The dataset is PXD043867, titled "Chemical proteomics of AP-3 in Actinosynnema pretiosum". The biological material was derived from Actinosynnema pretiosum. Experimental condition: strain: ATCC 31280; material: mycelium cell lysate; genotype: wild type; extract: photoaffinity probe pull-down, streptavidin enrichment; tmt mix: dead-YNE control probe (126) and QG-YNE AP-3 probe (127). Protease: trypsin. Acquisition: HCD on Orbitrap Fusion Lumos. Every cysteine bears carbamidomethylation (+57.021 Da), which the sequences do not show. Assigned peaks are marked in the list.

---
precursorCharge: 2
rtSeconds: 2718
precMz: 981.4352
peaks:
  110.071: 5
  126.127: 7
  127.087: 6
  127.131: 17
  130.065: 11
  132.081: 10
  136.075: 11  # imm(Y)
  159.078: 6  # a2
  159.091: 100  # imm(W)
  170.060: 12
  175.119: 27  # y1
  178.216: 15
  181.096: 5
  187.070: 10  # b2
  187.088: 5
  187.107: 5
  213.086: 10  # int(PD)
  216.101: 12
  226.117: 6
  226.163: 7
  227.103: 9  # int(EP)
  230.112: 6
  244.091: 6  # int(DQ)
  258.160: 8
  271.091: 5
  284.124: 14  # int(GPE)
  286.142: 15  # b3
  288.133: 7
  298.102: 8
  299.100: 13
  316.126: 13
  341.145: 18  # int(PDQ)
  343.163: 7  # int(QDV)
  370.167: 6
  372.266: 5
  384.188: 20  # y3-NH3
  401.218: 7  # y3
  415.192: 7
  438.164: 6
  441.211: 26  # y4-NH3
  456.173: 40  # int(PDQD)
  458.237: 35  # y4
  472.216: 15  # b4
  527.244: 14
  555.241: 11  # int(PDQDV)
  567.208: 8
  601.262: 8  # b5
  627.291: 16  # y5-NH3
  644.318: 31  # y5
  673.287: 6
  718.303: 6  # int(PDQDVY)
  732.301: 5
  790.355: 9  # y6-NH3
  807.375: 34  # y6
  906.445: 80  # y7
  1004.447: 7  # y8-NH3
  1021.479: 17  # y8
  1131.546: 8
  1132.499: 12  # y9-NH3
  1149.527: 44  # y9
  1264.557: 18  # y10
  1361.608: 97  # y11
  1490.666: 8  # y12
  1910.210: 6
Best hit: ADVWEPDQDVYWGPER
Probability: 99%
Elemental formula: C89H120N22O29
Theoretical neutral mass: 1960.8592 Da
Precursor error: -1.7 ppm
Matched intensity: 75%
Bonds covered: 13 of 15
Protein: Catalase-peroxidase (katG, A0AA45LF48)
Position in protein: 178-193
Taxon: Actinosynnema pretiosum
Measured neutral mass: 1960.856 Da